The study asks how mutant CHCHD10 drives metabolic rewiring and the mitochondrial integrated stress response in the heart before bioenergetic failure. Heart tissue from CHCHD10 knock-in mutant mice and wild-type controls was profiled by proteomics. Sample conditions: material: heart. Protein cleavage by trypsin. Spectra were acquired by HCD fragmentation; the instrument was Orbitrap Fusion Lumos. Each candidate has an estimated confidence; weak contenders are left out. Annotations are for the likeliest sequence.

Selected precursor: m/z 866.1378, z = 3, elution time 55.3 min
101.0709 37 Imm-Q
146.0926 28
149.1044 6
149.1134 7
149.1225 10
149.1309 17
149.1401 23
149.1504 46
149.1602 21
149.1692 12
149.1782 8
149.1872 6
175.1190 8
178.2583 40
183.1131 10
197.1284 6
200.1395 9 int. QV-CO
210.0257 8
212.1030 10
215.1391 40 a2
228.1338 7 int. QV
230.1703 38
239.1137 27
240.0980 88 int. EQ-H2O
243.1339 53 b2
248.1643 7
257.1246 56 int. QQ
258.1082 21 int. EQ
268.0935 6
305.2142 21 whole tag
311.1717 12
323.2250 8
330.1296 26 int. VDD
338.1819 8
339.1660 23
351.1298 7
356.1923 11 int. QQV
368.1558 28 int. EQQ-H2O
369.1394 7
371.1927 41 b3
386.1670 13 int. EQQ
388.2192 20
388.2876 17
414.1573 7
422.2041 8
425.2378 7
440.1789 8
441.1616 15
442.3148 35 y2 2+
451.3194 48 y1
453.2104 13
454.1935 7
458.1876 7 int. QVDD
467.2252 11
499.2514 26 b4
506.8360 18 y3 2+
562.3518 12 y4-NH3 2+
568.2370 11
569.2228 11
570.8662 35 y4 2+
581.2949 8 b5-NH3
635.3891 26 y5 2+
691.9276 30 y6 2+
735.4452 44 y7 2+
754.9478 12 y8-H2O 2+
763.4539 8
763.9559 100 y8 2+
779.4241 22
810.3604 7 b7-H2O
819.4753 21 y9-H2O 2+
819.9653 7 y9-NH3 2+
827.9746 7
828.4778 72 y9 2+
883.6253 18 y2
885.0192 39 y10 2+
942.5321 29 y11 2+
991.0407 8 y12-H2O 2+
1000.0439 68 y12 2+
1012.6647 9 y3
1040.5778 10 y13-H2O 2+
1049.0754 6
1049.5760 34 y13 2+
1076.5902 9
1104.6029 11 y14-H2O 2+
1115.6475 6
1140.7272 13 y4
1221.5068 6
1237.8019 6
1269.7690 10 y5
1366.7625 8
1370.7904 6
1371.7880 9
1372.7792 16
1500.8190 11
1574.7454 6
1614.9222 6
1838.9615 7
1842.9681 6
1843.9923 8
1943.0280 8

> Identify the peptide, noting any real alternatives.
LEQQVDDLEGSLEQEK[+304.2071]K[+304.2071] 99%

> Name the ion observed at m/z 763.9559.
Peak at m/z 763.9559, assigned y8 2+: the last 8 residues (GSLEQEKK), charge 2+.

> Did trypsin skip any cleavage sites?
The chain stayed uncut after K16, which makes 1.

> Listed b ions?
b2, b3 and b4.